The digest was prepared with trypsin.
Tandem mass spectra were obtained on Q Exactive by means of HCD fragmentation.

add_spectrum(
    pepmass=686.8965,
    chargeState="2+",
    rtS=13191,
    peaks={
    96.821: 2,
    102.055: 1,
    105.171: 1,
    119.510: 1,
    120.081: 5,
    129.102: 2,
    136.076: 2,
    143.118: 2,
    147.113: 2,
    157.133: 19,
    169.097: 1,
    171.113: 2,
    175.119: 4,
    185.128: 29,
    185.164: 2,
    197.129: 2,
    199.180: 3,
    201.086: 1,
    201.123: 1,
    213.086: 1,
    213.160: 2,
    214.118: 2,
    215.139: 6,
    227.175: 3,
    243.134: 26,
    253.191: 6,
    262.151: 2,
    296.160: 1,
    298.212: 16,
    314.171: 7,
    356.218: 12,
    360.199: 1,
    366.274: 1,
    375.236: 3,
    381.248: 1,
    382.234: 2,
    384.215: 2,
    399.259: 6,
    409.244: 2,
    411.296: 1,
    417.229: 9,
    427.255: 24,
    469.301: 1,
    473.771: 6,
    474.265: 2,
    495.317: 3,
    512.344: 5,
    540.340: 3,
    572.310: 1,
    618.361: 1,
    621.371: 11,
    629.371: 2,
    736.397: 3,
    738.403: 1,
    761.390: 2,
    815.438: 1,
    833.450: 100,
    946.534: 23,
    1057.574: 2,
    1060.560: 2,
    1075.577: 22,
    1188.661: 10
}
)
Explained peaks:
mz,ion
102.055,immonium E
120.081,immonium F
157.133,a2
175.119,y1
185.128,b2
185.164,VL-CO internal
199.180,LL-CO internal
201.123,LS internal
213.086,PD internal
213.160,VL internal
215.139,LE-CO internal
227.175,LL internal
243.134,LE internal
262.151,y2
298.212,b3
356.218,LLE internal
375.236,y3
399.259,a4
409.244,b4-H2O
417.229,y7²⁺
427.255,b4
469.301,LLEL internal
473.771,y8²⁺
512.344,a5
540.340,b5
572.310,PDFVL internal
621.371,y5
736.397,y6
815.438,y7-H2O
833.450,y7
946.534,y8
1057.574,y9-H2O
1075.577,y9
1188.661,y10
Hits:
  ALLELPDFVLSR [0.99]
Modified residues: none | Molecular formula: C64H105N15O18 | Mass error: +1.6 ppm | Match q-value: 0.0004 | Residues whose order the peaks leave open: A1-L2, F8-V9